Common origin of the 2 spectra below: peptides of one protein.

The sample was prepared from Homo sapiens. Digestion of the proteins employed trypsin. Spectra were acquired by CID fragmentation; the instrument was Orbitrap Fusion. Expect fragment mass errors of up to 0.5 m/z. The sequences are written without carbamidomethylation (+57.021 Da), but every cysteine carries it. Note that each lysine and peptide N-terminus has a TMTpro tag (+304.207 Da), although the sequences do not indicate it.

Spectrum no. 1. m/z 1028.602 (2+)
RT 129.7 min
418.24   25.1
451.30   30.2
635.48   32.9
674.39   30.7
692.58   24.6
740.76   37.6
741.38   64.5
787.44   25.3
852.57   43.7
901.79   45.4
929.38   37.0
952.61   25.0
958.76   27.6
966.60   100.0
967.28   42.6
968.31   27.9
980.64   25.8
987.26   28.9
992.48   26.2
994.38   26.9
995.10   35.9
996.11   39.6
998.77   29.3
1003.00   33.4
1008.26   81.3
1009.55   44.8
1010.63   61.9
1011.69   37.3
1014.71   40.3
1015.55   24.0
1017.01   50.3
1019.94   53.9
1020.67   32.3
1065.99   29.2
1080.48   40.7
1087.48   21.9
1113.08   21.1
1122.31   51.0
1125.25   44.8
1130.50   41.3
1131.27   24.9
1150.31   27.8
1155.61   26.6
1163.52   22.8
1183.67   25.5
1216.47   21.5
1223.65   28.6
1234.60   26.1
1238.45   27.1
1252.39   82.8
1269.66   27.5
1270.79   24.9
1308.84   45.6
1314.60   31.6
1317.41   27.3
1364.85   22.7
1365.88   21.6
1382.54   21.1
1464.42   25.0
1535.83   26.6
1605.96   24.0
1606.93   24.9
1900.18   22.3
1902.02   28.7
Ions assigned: 418.24: b1, 451.30: y1, 635.48: y3, 674.39: b3, 692.58: y4, 787.44: b4, 901.79: b5, 1011.69: y7, 1019.94: p-H2O++, 1155.61: y9, 1269.66: y10, 1270.79: y10 M+1, 1364.85: b10, 1365.88: b10 M+1, 1605.96: b13, 1606.93: b13 M+1
Best match: IQQLNSGTFAGLAK - very strong, 99%

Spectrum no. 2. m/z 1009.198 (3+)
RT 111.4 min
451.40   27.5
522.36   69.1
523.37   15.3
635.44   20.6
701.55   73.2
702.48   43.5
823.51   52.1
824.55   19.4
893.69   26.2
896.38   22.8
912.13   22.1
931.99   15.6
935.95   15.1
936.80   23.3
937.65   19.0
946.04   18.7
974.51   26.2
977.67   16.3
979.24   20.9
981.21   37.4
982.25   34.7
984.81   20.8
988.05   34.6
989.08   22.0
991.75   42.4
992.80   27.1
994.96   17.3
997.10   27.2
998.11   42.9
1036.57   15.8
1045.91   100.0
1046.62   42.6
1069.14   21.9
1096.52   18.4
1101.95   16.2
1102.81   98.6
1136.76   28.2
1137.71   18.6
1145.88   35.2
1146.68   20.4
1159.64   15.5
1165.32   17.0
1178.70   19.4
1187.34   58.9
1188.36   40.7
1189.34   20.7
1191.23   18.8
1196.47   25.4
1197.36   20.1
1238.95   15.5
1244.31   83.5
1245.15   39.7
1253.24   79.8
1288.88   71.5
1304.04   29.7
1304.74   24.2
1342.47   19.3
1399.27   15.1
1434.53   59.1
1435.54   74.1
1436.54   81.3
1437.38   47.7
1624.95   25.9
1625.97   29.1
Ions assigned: 451.40: y1, 522.36: y2, 523.37: y2 M+1, 635.44: y3, 701.55: b10++, 823.51: y5, 824.55: y5 M+1, 896.38: b14++, 936.80: y6 or b15-H2O++, 981.21: b16++, 1036.57: b17-H2O++, 1045.91: b17++, 1101.95: b18++, 1102.81: y19++, 1136.76: y8, 1137.71: y8 M+1, 1145.88: b19++, 1196.47: b20++, 1304.04: y22++, 1304.74: y10-H2O, 1624.95: y13, 1625.97: y13 M+1
Best match: DCELGRPGPDSQSSVAEISTIAK - very strong, 99%

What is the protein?
Protein ELFN1 (ELFN1, P0C7U0).

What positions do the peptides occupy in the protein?
IQQLNSGTFAGLAK (168-181), DCELGRPGPDSQSSVAEISTIAK (538-560).

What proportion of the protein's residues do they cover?
4%, that is 37 of 828 residues.